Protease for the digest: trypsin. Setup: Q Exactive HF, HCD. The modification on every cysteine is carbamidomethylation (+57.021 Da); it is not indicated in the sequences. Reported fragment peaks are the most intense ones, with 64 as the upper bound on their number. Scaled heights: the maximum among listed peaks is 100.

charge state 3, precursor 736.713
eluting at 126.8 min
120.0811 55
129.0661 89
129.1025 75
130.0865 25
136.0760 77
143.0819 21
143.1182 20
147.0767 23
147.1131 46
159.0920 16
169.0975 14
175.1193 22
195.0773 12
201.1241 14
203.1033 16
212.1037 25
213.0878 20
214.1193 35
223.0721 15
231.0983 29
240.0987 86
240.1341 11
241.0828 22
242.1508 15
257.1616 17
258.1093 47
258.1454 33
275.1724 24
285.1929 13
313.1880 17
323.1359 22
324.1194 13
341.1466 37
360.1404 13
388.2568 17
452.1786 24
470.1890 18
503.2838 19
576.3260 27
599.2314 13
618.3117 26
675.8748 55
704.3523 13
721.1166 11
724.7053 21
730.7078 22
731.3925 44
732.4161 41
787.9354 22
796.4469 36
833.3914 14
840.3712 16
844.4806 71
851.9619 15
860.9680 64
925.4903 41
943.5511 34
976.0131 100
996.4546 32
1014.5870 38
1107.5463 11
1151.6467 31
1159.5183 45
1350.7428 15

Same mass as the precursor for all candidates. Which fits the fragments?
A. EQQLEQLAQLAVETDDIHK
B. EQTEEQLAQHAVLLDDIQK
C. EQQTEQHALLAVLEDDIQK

EQTEEQLAQHAVLLDDIQK (B). Ion matches (b and y): 3 for A, 19 for B and 8 for C.

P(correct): 99%
Interpreted peaks:
976.01  y17++
240.10  b2-H2O+
129.10  y1-H2O+
844.48  y7+
860.97  y15++
675.87  y12++
258.11  b2+
147.11  y1+
731.39  y6+
732.42  y13++
925.49  y16++
1014.59  y9+
341.15  b3-H2O+
796.45  y14++
943.55  y8+
258.15  y2-NH3+
1151.65  y10+
231.10  TE internal
576.33  y10++
618.31  y5+
130.09  y1-NH3+
275.17  y2+
730.71  parent-H2O+++
241.08  b2-NH3+
787.94  y14-NH3++
213.09  TE-H2O internal
503.28  y4+
470.19  b4-H2O+
257.16  y2-H2O+
388.26  y3+
313.19  QLA internal
203.10  TE-CO internal
840.37  b7-H2O+
242.15  QL internal
1350.74  y12+
851.96  y15-H2O++
360.14  TEE internal
599.23  b5-H2O+